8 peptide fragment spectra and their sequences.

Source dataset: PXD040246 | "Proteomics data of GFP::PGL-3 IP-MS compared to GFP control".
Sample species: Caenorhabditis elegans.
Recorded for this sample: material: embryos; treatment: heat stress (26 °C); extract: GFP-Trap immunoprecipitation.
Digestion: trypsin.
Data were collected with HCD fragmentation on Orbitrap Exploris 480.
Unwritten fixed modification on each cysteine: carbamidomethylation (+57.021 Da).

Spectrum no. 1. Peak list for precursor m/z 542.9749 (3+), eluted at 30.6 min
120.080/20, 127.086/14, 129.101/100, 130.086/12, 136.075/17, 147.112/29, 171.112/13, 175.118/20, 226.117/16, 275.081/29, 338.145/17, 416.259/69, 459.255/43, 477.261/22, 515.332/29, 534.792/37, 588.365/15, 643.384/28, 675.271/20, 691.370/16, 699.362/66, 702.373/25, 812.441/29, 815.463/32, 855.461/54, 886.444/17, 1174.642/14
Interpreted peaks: 147.11 is y1, 459.26 is y4, 702.37 is y6, 815.46 is y7, 699.36 is b6, 812.44 is b7, 129.10 is y1-H2O, 130.09 is y1-NH3, 691.37 is y12-H2O 2+
Peptide: KVELNDILDKPSQK
Confidence in the match: probable, 90%
Molecular formula: C71H123N19O24
From protein: NADH dehydrogenase [ubiquinone] iron-sulfur protein 4, mitochondrial (lpd-5, Q9N4L8)

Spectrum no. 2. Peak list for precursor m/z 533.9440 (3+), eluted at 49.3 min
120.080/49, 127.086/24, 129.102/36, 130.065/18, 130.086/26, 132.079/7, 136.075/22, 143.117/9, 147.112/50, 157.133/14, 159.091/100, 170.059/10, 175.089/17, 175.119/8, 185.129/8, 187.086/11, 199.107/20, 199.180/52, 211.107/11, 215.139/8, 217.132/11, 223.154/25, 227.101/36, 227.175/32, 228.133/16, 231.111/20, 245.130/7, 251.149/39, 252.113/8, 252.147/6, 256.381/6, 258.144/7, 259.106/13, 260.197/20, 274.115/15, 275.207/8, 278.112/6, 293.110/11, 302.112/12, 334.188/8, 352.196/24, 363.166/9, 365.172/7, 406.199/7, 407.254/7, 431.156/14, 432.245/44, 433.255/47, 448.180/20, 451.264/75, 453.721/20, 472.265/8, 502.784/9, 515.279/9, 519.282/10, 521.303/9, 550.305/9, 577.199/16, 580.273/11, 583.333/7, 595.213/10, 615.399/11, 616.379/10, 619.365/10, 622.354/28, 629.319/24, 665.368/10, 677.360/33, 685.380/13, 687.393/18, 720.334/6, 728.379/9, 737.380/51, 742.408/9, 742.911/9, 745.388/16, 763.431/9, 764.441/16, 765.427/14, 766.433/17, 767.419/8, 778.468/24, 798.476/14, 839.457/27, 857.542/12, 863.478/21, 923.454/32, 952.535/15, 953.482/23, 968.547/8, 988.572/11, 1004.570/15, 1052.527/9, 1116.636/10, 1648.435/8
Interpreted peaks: 147.11 is y1, 260.20 is y2, 521.30 is y4, 622.35 is y5, 737.38 is y6, 923.45 is y7, 251.15 is b2, 352.20 is b3, 451.26 is b4, 677.36 is b6, 129.10 is y1-H2O, 130.09 is y1-NH3, 453.72 is y7-NH3 2+, 334.19 is b3-H2O, 433.26 is b4-H2O, 217.13 is b4-H2O 2+, 223.15 is a2, 363.17 is int. TNF, 431.16 is int. EWD, 120.08 is F immonium, 159.09 is W immonium
Peptide: HITVPEWDTNFLK
Confidence in the match: secure, 99%
Molecular formula: C75H110N18O21
From protein: Skp1-related protein (skr-10, G5EG39)

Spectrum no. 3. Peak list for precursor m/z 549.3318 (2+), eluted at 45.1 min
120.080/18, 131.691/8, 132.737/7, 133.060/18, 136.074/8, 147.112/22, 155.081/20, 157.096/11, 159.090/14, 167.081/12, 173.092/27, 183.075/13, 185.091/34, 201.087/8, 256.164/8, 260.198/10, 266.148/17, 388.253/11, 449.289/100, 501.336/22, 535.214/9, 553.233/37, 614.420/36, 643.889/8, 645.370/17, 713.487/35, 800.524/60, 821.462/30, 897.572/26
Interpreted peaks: 147.11 is y1, 260.20 is y2, 388.25 is y3, 501.34 is y4, 614.42 is y5, 713.49 is y6, 800.52 is y7, 897.57 is y8, 449.29 is y8 2+, 201.09 is b2, 183.08 is b2-H2O, 173.09 is a2, 157.10 is int. PS-CO, 167.08 is int. PS-H2O, 185.09 is int. PS
Peptide: EAPSVLLQLK
Confidence in the match: secure, 99%
Molecular formula: C50H88N12O15
From protein: FANCD2 (fcd-2, Q9U2H4)

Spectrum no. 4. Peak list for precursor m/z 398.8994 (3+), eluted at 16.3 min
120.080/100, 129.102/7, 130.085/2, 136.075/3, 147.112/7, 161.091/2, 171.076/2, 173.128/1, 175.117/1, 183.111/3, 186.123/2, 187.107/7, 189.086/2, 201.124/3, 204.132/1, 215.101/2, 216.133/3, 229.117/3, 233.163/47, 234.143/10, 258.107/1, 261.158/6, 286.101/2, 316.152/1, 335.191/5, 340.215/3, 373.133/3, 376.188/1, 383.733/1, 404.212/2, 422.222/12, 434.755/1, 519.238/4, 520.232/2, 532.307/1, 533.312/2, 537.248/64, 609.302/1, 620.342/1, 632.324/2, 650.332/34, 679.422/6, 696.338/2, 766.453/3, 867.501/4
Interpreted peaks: 147.11 is y1, 679.42 is y6, 340.22 is y6 2+, 766.45 is y7, 383.73 is y7 2+, 867.50 is y8, 229.12 is b2, 129.10 is y1-H2O, 130.09 is y1-NH3, 201.12 is a2
Peptide: IDVTSPGHLKK
Confidence in the match: probable, 90%
Molecular formula: C53H91N15O16
From protein: Glutamine/asparagine-rich protein mdt-30 (mdt-30, P34428)

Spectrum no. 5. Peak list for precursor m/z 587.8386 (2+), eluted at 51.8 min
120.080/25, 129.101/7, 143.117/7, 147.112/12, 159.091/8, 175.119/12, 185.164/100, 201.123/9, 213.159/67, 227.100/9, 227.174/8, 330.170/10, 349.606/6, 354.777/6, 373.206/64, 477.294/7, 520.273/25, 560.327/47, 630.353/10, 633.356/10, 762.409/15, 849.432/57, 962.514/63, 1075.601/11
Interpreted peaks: 147.11 is y1, 373.21 is y3, 520.27 is y4, 633.36 is y5, 849.43 is y7, 962.51 is y8, 1075.60 is y9, 213.16 is b2, 129.10 is y1-H2O, 185.16 is a2, 201.12 is int. LS, 227.10 is int. PE, 227.17 is int. LL, 120.08 is F immonium
Peptide: VLLSEIFPEK
Confidence in the match: secure, 99%
Molecular formula: C56H91N11O16
From protein: 2-(3-amino-3-carboxypropyl)histidine synthase subunit 1 (dph-1, P49958)

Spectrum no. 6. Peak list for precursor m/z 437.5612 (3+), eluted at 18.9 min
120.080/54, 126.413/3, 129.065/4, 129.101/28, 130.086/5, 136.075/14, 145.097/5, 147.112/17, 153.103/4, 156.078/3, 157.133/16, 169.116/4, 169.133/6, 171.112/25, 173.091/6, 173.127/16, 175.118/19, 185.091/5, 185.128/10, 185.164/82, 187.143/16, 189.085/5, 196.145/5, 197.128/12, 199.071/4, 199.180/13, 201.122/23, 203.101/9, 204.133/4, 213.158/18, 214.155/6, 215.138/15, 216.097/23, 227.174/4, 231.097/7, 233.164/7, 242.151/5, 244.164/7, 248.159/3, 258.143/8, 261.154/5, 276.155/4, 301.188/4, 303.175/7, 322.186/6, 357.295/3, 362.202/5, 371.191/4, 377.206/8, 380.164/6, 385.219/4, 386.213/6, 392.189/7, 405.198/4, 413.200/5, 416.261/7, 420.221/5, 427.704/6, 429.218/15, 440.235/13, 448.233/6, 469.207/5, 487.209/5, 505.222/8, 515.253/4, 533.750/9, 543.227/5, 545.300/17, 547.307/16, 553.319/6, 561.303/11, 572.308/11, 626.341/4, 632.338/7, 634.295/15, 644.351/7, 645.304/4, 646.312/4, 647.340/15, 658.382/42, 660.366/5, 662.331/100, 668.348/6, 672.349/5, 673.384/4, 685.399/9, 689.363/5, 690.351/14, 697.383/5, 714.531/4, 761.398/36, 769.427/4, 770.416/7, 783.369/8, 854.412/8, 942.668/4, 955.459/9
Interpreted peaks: 175.12 is y1, 303.18 is y2, 440.24 is y3, 553.32 is y4, 668.35 is y5, 783.37 is y6, 392.19 is y6 2+, 854.41 is y7, 427.70 is y7 2+, 955.46 is y8, 227.17 is b2, 533.75 is y9-H2O 2+, 199.18 is a2
Peptide: ILETADDIHQR
Confidence in the match: probable, 90%
Molecular formula: C55H91N17O20
From protein: Spectrin alpha chain (spc-1, Q21408)

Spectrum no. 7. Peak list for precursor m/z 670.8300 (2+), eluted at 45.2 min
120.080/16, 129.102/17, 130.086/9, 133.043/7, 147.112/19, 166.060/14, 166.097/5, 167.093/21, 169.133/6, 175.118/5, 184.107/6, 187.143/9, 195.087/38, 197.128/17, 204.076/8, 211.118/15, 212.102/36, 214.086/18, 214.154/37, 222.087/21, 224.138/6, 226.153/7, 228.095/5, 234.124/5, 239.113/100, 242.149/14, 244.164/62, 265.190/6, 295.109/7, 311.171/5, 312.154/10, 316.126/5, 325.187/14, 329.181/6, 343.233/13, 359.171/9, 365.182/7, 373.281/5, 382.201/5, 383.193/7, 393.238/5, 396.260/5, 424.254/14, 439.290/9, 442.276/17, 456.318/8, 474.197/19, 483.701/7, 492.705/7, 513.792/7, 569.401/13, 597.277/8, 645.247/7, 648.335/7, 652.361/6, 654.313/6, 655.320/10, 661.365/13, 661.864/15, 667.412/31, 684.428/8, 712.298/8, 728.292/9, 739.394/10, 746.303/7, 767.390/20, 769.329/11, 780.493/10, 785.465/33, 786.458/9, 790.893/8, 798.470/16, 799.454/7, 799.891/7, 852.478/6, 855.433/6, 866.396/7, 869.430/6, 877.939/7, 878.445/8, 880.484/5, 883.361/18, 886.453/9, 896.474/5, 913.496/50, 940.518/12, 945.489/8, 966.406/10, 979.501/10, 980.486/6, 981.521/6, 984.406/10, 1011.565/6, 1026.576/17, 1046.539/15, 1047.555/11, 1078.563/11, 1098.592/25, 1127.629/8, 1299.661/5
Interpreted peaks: 175.12 is y1, 442.28 is y4, 785.47 is y7, 393.24 is y7 2+, 945.49 is y8, 1046.54 is y9, 295.11 is b2, 120.08 is F immonium, 133.04 is C(cam) immonium
Peptide: FM[Oxidation]TCPFVPLGR
Confidence in the match: probable, 90%
Molecular formula: C61H93N15O15S2
From protein: RNA polymerase II-associated factor 1 homolog (pafo-1, P90783)

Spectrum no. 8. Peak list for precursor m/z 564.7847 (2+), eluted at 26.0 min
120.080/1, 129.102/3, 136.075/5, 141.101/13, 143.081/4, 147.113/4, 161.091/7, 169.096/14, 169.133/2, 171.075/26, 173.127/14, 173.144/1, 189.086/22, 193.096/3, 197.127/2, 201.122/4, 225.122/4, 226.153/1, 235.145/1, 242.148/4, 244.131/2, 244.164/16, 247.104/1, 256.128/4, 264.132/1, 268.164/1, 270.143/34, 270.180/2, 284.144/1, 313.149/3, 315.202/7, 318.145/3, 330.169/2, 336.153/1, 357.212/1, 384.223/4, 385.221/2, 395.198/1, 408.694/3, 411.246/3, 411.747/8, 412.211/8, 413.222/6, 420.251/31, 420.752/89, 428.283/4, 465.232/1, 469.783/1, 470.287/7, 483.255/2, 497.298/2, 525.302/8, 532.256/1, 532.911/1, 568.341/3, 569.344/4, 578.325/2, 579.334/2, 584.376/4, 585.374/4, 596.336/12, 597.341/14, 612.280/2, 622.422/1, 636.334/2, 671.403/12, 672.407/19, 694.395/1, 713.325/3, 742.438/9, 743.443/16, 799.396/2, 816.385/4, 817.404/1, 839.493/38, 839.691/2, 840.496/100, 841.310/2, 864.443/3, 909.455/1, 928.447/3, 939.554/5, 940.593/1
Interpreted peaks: 147.11 is y1, 395.20 is y3, 636.33 is y5, 799.40 is y6, 928.45 is y7, 201.12 is b2, 330.17 is b3, 129.10 is y1-H2O, 864.44 is y7-CH4SO, 817.40 is b7-CH4SO, 173.13 is a2, 136.08 is Y immonium
Peptide: SIEYLQM[Oxidation]TK
Confidence in the match: probable, 90%
Molecular formula: C49H81N11O17S
From protein: AP-2 complex subunit alpha (apa-2, Q22601)